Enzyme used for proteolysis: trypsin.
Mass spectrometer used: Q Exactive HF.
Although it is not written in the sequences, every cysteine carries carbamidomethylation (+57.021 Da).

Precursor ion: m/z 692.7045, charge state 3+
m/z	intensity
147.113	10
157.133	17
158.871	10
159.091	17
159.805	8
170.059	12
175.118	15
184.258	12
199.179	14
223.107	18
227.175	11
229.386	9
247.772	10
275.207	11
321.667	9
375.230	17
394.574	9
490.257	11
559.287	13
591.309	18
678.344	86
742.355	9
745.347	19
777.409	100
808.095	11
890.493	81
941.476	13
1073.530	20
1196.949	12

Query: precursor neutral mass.
Neutral mass: 2075.092 Da; formula: (m/z − 1.00728) × 3.

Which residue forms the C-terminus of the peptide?
Residue: arginine (R).

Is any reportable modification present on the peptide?
Reportable modification: yes; oxidation on M3.

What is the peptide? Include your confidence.
- LLM[Oxidation]ANGELTNILVSTDVTR, 99%

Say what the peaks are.
175.12: y1; 375.23: y3; 490.26: y4; 591.31: y5; 678.34: y6; 777.41: y7; 890.49: y8; 227.18: b2; 559.29: b5; 745.35: b7; 1073.53: b10; 941.48: b9-H2O; 199.18: a2

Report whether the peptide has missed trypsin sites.
No site was missed.

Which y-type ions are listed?
y1, y3, y4, y5, y6, y7 and y8.

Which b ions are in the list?
b2, b5, b7 and b10.

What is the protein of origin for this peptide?
Rab GDP dissociation inhibitor (ASPBRDRAFT_115553, A0A1L9UXN8), residues 85 to 103.